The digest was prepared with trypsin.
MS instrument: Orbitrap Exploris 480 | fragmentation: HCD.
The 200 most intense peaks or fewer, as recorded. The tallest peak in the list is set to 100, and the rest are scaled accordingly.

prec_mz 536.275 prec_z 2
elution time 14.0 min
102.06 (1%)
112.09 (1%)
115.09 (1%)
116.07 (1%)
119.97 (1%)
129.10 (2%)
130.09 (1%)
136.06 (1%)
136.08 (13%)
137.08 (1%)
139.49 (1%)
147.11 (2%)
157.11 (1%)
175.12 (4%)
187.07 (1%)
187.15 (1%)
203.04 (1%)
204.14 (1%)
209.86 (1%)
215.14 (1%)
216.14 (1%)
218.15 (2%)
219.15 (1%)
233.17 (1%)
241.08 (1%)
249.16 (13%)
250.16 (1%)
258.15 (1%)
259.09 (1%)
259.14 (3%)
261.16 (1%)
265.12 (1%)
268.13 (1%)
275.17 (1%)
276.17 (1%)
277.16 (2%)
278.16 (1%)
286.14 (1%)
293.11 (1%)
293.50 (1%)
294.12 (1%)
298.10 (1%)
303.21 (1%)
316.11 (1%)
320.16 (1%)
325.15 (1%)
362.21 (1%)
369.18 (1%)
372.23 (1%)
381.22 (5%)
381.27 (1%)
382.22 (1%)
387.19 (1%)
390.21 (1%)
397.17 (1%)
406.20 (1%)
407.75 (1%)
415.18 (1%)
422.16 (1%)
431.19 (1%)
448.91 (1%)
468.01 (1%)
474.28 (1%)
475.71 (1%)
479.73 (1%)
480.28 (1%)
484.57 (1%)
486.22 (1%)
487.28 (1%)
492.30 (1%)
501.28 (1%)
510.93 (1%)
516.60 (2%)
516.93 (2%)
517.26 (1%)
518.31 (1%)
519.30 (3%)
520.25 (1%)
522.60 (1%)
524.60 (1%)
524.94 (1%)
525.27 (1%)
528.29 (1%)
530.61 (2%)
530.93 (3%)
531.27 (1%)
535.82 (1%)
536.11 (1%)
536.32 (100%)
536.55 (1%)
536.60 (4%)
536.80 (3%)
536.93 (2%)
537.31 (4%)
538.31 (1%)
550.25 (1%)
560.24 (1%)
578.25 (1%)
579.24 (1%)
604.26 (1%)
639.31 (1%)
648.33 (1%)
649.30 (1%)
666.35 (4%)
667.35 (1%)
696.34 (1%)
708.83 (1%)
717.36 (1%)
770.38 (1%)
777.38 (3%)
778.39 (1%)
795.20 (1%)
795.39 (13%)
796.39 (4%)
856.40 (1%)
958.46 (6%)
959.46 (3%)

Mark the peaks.
ion	m/z
imm(E)	102.06
y1-H2O	129.10
y1-NH3	130.09
imm(Y)	136.08
imm(Y) iso1	137.08
y1	147.11
y2	218.15
y2 iso1	219.15
int EE-H2O	241.08
a2	249.16
a2 iso1	250.16
int EE	259.09
int YE-CO	265.12
int EGV-H2O	268.13
b2	277.16
b2 iso1	278.16
int EGV	286.14
int YE	293.11
int YE iso1	294.12
int EEG-H2O	298.10
int EEG	316.11
y3	381.22
y3 iso1	382.22
b3	406.20
int EEGV	415.18
int YEE	422.16
y8++	479.73
y4	480.28
y6	666.35
y6 iso1	667.35
y7-H2O	777.38
y7-H2O iso1	778.39
y7	795.39
y7 iso1	796.39
y8	958.46
y8 iso1	959.46

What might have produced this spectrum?
LYEEGVYAK
Chance of being right: 0.99
Next best: none

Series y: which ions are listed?
y1, y2, y3, y4, y6, y7 and y8.